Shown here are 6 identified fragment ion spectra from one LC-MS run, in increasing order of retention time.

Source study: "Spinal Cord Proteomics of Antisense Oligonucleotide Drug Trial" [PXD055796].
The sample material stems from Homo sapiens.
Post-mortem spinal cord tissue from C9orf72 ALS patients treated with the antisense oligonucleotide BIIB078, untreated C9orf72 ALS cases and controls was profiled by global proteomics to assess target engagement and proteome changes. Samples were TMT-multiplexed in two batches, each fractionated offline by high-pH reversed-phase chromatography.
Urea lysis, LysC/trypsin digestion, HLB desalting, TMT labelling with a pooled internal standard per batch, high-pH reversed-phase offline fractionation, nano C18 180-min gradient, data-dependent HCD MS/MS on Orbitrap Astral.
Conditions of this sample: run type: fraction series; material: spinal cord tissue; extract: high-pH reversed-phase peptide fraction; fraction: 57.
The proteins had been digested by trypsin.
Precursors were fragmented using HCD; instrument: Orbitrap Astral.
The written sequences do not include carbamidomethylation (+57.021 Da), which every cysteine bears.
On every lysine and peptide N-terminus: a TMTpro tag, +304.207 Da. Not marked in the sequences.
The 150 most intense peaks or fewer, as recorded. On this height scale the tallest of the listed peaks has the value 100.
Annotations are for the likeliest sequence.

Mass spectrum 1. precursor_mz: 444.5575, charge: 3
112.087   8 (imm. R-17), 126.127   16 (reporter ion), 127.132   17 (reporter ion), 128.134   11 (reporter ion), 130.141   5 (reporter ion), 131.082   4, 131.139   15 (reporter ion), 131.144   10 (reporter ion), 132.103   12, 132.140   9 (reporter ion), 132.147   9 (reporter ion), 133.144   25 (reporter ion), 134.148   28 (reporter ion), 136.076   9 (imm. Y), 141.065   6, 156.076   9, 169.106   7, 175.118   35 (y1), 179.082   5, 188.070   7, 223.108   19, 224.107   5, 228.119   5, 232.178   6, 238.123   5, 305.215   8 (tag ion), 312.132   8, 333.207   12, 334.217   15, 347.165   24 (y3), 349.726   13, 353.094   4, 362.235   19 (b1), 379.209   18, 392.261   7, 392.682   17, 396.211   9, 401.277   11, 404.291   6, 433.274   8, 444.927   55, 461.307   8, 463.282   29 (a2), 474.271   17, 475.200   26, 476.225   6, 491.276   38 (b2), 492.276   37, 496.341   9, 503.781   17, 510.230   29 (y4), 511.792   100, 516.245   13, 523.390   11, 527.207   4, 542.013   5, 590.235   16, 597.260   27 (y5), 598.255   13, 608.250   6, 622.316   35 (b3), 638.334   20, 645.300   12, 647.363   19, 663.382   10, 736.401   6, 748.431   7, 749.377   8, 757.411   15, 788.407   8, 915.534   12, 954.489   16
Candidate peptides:
#1 GEMLSYGDR	0.99
Modified residues: only the fixed ones
Neutral mass: 1330.651 Da
Order taken from the database: G7-D8

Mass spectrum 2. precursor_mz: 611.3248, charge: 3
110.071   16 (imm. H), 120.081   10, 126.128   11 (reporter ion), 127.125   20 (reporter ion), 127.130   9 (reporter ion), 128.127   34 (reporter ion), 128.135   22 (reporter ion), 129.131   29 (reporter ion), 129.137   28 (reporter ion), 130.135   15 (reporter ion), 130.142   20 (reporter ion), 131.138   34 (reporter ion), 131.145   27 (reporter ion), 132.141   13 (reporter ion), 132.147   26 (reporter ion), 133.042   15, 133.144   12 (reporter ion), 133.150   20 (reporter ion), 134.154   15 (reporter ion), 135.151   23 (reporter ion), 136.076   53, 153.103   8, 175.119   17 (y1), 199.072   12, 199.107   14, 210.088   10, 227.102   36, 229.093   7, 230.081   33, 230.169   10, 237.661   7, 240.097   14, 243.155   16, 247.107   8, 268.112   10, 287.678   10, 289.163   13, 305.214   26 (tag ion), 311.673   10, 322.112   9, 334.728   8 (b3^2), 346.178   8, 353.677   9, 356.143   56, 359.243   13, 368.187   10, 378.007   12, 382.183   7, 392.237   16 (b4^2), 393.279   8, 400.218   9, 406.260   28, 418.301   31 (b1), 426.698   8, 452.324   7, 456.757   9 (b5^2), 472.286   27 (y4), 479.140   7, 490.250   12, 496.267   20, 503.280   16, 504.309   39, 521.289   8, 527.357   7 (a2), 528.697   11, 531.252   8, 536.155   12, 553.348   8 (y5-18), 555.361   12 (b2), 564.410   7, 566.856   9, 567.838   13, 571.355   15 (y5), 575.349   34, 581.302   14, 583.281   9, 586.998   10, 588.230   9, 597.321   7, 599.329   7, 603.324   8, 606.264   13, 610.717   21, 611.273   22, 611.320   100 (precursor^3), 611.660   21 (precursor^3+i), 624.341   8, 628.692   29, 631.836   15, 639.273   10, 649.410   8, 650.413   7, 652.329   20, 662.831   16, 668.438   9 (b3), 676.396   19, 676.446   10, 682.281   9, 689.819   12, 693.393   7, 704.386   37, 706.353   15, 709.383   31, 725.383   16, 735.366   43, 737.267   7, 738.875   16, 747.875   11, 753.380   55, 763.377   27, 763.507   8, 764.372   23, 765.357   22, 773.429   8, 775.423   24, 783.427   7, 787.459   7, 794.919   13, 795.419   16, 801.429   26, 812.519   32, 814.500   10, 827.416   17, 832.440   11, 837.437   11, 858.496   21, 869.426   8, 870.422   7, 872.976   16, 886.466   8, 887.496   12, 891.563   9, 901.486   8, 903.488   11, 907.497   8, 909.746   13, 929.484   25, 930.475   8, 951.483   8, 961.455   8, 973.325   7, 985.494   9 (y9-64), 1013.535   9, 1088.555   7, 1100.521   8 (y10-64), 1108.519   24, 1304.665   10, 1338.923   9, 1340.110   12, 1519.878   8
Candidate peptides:
#1 LHIDEM[Oxidation]DSVPTVR	0.90
Modified residues: oxidation on M6
Neutral mass: 1830.953 Da
Order taken from the database: M6-S8, P10-V12

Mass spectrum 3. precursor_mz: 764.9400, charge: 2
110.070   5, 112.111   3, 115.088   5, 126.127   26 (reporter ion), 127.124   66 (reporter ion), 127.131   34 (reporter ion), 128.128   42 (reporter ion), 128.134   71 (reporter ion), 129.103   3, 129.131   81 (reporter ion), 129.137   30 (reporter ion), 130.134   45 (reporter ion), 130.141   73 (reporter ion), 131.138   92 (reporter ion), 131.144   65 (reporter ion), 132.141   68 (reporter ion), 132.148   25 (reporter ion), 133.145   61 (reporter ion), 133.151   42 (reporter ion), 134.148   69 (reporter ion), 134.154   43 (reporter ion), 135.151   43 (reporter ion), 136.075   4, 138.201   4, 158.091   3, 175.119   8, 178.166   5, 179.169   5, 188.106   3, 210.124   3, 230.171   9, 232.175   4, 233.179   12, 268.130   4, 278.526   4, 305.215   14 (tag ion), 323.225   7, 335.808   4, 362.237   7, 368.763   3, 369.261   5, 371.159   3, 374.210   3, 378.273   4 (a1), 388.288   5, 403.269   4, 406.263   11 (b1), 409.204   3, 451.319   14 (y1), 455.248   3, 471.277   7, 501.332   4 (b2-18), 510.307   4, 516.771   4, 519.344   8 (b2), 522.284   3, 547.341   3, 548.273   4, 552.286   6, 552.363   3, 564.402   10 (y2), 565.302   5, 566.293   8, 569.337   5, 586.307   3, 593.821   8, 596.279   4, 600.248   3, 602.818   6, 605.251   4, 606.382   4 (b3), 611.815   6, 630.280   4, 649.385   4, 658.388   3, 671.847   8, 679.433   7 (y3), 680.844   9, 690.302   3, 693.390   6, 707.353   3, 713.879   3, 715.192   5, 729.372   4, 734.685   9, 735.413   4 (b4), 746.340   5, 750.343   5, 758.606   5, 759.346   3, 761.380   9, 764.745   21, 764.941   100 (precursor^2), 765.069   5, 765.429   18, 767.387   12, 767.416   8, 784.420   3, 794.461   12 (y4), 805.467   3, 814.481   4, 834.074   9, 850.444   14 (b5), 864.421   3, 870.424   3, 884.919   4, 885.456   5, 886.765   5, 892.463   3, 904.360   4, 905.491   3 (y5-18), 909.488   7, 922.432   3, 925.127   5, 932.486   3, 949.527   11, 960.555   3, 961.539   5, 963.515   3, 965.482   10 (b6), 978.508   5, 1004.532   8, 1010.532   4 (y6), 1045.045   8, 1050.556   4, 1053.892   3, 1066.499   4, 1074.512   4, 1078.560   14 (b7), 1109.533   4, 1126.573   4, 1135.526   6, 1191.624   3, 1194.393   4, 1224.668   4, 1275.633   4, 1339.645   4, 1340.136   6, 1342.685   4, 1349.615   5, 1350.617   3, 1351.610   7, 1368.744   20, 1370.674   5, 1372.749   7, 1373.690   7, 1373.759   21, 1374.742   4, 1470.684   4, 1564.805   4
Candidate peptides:
#1 TLSEDDLK	0.99
Modified residues: only the fixed ones
Neutral mass: 1527.865 Da
Order taken from the database: none

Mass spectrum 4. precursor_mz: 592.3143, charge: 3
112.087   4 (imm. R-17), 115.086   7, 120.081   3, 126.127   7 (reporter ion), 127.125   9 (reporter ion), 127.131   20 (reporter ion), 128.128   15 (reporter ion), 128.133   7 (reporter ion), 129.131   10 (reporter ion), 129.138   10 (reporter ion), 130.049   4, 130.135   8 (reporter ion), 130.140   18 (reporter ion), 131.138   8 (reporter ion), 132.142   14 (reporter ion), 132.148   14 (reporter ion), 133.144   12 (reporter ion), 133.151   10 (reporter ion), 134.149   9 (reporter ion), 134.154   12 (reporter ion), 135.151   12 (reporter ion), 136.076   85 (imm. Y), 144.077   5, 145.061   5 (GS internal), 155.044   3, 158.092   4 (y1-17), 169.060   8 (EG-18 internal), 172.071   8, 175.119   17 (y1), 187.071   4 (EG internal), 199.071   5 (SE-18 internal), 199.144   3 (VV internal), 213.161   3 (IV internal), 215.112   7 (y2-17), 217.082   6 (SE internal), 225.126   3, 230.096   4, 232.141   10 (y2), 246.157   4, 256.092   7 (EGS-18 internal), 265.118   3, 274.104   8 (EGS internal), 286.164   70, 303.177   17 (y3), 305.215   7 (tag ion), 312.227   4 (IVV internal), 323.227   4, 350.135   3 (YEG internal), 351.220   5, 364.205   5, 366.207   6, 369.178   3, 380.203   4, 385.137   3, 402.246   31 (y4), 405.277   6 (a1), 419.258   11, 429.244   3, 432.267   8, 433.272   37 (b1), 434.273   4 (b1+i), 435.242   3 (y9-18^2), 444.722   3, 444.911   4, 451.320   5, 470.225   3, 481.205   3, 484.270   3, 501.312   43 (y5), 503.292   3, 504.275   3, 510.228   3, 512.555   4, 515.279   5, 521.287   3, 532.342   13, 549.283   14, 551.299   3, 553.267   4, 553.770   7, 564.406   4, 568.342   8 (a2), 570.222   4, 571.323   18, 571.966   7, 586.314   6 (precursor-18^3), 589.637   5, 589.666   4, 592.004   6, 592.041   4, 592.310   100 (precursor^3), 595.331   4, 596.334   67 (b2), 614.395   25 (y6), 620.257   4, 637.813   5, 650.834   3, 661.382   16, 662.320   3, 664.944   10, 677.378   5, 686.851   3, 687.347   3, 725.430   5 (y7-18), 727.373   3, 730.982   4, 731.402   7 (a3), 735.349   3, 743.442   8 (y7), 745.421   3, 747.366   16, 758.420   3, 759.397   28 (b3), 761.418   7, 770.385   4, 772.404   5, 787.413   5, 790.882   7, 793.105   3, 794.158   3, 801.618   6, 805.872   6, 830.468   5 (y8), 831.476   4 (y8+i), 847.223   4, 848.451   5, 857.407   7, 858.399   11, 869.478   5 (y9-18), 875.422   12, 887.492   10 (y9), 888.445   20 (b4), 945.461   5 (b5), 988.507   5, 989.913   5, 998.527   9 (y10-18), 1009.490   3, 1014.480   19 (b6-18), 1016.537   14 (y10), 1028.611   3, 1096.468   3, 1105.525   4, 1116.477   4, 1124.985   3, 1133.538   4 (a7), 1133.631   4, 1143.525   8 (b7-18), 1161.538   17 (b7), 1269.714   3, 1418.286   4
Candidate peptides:
#1 QYYEGSEIVVAGR	0.99
Modified residues: only the fixed ones
Neutral mass: 1773.921 Da
Order taken from the database: none

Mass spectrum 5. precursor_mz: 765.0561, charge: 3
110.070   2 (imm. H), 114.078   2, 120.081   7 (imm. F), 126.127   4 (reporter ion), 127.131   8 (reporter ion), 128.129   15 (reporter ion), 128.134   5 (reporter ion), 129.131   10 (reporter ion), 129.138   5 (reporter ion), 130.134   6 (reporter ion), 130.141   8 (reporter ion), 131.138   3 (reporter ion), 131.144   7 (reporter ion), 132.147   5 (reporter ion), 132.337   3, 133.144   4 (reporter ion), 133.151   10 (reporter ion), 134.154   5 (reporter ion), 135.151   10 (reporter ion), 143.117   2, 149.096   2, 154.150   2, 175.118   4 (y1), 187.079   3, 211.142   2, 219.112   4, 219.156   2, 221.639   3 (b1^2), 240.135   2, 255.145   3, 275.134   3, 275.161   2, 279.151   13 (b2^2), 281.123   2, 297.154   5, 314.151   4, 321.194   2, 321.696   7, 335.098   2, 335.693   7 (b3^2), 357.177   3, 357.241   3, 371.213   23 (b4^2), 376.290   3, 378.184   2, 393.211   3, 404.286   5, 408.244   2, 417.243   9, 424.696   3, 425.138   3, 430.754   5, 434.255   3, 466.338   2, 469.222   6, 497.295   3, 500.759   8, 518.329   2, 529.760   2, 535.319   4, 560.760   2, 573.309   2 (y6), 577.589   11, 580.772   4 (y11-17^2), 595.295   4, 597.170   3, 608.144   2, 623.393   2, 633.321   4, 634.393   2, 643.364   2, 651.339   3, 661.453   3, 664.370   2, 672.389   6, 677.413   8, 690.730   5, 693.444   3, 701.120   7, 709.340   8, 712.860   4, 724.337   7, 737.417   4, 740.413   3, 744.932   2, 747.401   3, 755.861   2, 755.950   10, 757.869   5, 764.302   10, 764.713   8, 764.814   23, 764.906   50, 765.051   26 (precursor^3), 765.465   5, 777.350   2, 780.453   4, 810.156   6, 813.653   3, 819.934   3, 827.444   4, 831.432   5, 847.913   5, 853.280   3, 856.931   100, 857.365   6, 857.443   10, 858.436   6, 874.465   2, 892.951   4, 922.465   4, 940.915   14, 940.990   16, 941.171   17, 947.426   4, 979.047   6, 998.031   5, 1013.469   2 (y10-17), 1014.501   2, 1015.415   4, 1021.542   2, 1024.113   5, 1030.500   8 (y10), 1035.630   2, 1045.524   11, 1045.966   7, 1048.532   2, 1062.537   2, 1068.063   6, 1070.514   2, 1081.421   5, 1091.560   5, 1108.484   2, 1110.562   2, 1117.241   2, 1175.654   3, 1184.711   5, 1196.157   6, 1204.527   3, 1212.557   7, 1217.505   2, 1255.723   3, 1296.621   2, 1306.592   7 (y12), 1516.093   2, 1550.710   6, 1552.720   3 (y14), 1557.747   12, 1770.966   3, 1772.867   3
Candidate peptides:
#1 HDIAFVEFDNEVQAGAAR	0.90
Modified residues: only the fixed ones
Neutral mass: 2292.146 Da
Order taken from the database: F5-V6, E7-F8, D9-V12, Q13-A17

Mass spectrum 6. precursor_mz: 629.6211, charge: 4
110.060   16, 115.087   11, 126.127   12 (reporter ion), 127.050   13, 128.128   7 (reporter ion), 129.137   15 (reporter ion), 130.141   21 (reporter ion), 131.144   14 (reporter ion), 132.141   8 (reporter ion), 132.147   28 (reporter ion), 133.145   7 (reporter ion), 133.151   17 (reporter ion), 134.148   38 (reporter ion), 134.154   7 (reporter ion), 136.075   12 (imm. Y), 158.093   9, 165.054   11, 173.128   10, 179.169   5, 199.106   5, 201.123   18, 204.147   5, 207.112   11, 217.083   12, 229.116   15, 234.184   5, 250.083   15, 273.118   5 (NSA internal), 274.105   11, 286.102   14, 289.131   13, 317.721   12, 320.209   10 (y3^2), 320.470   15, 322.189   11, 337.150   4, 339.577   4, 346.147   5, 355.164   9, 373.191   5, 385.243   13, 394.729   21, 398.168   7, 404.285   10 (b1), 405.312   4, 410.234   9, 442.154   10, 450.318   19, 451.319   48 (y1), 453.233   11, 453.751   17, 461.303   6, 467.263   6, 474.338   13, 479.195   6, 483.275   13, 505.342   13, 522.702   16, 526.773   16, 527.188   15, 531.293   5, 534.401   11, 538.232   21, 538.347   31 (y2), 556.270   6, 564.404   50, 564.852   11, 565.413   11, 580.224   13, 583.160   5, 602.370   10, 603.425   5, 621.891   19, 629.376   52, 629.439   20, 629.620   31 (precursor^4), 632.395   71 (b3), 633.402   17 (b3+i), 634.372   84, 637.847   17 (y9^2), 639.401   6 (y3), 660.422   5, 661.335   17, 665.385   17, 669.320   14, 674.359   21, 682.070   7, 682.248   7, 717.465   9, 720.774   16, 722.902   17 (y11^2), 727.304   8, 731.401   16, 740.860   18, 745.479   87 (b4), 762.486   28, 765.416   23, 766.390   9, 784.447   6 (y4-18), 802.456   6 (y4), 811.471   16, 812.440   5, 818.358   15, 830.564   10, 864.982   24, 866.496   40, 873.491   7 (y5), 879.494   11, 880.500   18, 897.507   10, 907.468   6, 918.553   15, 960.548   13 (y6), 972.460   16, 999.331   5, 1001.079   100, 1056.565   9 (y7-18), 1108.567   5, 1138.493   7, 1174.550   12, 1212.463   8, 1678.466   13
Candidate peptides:
#1 VLDLIVNGISINSAYTSK	0.99
Modified residues: only the fixed ones
Neutral mass: 2514.455 Da
Order taken from the database: L2-D3, I5-N7, G8-I9, S10-N12